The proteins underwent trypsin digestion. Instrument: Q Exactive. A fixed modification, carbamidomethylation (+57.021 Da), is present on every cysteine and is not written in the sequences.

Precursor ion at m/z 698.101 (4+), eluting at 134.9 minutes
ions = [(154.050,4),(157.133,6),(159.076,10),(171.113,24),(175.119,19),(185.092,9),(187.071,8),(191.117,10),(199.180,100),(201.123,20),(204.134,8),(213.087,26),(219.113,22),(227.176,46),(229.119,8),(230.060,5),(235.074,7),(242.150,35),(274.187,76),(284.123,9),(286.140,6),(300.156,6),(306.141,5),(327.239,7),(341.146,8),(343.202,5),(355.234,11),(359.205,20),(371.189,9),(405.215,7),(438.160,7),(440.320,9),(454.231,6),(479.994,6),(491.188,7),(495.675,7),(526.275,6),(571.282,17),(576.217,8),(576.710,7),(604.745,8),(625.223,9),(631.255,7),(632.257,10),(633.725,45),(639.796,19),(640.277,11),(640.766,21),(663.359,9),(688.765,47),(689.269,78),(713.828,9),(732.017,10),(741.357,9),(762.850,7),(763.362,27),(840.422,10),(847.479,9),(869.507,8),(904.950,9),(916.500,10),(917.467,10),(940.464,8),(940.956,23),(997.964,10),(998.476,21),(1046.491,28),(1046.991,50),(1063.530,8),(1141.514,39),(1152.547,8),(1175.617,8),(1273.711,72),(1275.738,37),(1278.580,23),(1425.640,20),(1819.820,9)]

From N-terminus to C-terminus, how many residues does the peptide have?
Peptide length = 26 residues.

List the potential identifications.
IIAGLETPDAGNIVFHGEDVSQHDVR
Posterior probability: 0.99

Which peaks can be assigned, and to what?
175.12 -> y1 | 199.18 -> a2 | 227.18 -> b2 | 242.15 -> int(IAG) | 274.19 -> y2 | 284.12 -> int(PDA) | 300.16 -> int(GLE) | 327.24 -> a4 | 341.15 -> int(PDAG) | 355.23 -> b4 | 371.19 -> y6²⁺ | 526.28 -> y4 | 639.80 -> y11²⁺ | 741.36 -> y6 | 762.85 -> y13²⁺ | 840.42 -> y7 | 904.95 -> y16²⁺ | 940.46 -> y17²⁺ | 997.96 -> y18²⁺ | 1046.49 -> y19²⁺ | 1046.99 -> y19²⁺ isotope | 1141.51 -> y10 | 1152.55 -> y21-H2O²⁺ | 1278.58 -> y11 | 1425.64 -> y12

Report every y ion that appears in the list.
y1, y2, y4, y6, y7, y10, y11, y12, y13, y16, y17, y18 and y19.

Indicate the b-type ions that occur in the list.
b2 and b4.